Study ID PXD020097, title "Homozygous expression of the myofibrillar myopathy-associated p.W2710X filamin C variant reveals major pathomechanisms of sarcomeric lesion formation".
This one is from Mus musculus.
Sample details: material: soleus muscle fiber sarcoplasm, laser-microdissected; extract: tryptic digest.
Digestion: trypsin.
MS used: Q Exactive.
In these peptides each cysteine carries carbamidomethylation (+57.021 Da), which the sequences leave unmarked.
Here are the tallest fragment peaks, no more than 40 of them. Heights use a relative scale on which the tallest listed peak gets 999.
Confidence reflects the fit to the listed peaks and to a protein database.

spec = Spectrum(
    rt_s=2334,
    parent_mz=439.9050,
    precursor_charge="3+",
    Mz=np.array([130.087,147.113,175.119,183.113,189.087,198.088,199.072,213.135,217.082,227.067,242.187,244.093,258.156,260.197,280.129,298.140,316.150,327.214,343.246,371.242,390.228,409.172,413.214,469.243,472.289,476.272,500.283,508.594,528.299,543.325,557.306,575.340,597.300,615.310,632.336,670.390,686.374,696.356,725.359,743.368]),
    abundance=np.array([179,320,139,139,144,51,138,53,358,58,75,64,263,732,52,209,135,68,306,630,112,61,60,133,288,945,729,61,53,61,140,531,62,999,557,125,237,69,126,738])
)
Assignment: RTLEDQVSELK
How sure: very high, 99%
Alternative assignments: nothing close
Chemical formula: C55H96N16O21; Calculated mass: 1316.6936 Da; Intensity explained: 80%; Cleavages seen: 8 of 10
Peak annotations:
m/z 147.113: y1
m/z 260.197: y2
m/z 476.272: y4
m/z 575.340: y5
m/z 258.156: b2
m/z 371.242: b3
m/z 500.283: b4
m/z 615.310: b5
m/z 743.368: b6
m/z 130.087: y1-17
m/z 242.187: y2-18
m/z 686.374: y6-17
m/z 597.300: b5-18
m/z 725.359: b6-18
m/z 343.246: a3
m/z 472.289: a4
m/z 189.087: internal SE-28
m/z 199.072: internal SE-18
m/z 217.082: internal SE
m/z 244.093: internal DQ
m/z 298.140: internal VSE-18
m/z 316.150: internal VSE